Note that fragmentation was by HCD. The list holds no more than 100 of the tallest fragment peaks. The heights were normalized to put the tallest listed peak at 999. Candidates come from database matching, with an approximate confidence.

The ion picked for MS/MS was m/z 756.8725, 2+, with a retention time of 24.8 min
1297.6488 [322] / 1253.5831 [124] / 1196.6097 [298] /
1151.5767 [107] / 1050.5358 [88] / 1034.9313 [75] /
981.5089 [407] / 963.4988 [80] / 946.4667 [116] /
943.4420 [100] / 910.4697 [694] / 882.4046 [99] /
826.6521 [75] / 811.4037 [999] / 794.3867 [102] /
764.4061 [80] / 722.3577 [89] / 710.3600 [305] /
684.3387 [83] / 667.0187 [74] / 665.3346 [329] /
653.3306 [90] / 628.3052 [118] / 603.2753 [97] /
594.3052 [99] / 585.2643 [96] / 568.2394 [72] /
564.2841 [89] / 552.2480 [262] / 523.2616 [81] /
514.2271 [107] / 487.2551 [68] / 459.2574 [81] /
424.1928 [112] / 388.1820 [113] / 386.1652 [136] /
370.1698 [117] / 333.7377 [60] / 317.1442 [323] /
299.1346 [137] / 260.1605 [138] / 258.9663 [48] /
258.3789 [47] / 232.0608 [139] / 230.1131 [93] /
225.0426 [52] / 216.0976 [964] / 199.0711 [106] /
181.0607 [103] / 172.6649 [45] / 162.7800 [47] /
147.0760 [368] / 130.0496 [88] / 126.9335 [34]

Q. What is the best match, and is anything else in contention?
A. SQTSQAVTGGHAQIQ (almost certain, 99%)

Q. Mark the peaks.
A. y1+ at 147.08, y2+ at 260.16, y4+ at 459.26, y6+ at 653.33, y7+ at 710.36, y8+ at 811.40, y9+ at 910.47, y10+ at 981.51, y12+ at 1196.61, y13+ at 1297.65, b2+ at 216.10, b3+ at 317.14, b6+ at 603.28, b13+ at 1253.58, y1-NH3+ at 130.05, y8-NH3+ at 794.39, y10-H2O+ at 963.50, b2-NH3+ at 199.07, b3-H2O+ at 299.13, b4-H2O+ at 386.17, b5-H2O+ at 514.23, b6-H2O+ at 585.26, b7-H2O+ at 684.34, int. QT at 230.11, int. TSQA at 388.18